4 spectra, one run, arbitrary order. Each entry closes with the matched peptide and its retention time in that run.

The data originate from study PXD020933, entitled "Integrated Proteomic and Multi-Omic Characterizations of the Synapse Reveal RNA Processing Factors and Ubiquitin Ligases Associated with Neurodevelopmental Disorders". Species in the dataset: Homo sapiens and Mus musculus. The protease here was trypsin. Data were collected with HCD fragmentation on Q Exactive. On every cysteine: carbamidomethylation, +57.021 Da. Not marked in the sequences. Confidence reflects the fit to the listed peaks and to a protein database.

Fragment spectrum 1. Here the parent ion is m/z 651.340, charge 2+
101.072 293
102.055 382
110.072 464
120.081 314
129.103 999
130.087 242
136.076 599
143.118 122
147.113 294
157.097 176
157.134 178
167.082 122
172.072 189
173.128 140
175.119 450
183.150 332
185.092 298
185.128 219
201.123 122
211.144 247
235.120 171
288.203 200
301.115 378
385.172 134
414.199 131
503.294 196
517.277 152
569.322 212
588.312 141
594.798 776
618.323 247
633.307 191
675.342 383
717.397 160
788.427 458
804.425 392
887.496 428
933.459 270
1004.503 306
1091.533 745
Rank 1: LPSAESVDQVTR
Estimated probability: 0.99
Fragment annotation: 101.072 is imm Q, 102.055 is imm E, 175.119 is y(1), 183.150 is a(2), 211.144 is b(2), 385.172 is internal PSAE, 503.294 is y(4), 594.798 is y(11)(2+), 618.323 is y(5), 717.397 is y(6), 804.425 is y(7), 933.459 is y(8), 1004.503 is y(9), 1091.533 is y(10)
Elution time: 39.9 minutes

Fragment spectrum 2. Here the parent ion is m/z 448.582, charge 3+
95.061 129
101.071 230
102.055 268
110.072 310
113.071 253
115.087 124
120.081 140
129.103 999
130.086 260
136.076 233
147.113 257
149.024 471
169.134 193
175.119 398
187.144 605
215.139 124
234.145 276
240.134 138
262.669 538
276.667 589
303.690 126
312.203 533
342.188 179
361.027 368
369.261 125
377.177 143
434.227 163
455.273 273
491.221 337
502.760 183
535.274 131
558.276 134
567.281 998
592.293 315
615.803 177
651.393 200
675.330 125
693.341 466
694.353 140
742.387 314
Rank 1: GQRLPVTGTAESK
Estimated probability: 0.99
Fragment annotation: 101.071 is imm Q, 102.055 is imm E, 129.103 is y(1)-18, 130.086 is y(1)-17, 147.113 is y(1), 234.145 is y(2), 276.667 is b(5)(2+), 342.188 is b(3), 434.227 is y(4), 455.273 is b(4), 535.274 is y(5), 592.293 is y(6), 651.393 is b(6), 675.330 is y(7)-18, 693.341 is y(7)
Likely interfering peptide: RLVSDGNINSDR/3 at m/z 449.23, with 175.119 is y(1), 369.261 is b(3), 377.177 is y(3), 491.221 is y(4), 742.387 is b(7)
Elution time: 20.2 minutes

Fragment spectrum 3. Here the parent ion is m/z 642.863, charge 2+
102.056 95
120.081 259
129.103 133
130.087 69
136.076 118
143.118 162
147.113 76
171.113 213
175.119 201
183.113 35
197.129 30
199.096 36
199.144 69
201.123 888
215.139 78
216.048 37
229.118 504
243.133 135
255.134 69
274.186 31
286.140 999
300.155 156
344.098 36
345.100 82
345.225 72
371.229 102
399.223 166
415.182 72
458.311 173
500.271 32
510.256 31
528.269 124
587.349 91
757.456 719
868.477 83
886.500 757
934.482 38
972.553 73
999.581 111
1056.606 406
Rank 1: DLGLEIGELAVR
Estimated probability: 0.99
Fragment annotation: 102.056 is imm E, 143.118 is internal LG-28, 171.113 is internal LG, 175.119 is y(1), 201.123 is a(2), 215.139 is internal LE-28, 229.118 is b(2), 243.133 is internal LE, 274.186 is y(2), 286.140 is b(3), 300.155 is internal GLE, 345.225 is y(3), 371.229 is a(4), 399.223 is b(4), 458.311 is y(4), 500.271 is a(5), 510.256 is b(5)-18, 528.269 is b(5), 587.349 is y(5), 757.456 is y(7), 886.500 is y(8), 999.581 is y(9), 1056.606 is y(10)
Elution time: 81.2 minutes

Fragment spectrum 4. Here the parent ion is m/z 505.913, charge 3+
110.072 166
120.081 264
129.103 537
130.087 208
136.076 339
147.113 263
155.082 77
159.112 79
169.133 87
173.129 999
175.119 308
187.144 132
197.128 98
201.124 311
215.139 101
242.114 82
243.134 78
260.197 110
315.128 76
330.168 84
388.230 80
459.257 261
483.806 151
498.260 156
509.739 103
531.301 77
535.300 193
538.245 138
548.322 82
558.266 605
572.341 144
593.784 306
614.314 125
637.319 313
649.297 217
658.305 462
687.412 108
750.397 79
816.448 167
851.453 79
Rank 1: SLEAPGWEDAERR
Estimated probability: 0.99
Fragment annotation: 155.082 is internal PG, 173.129 is a(2), 175.119 is y(1), 201.124 is b(2), 215.139 is internal LE-28, 243.134 is internal LE, 330.168 is b(3), 498.260 is b(5), 509.739 is y(8)(2+), 531.301 is y(4), 558.266 is y(9)(2+), 593.784 is y(10)(2+), 649.297 is y(11)-18(2+), 658.305 is y(11)(2+)
Elution time: 39.9 minutes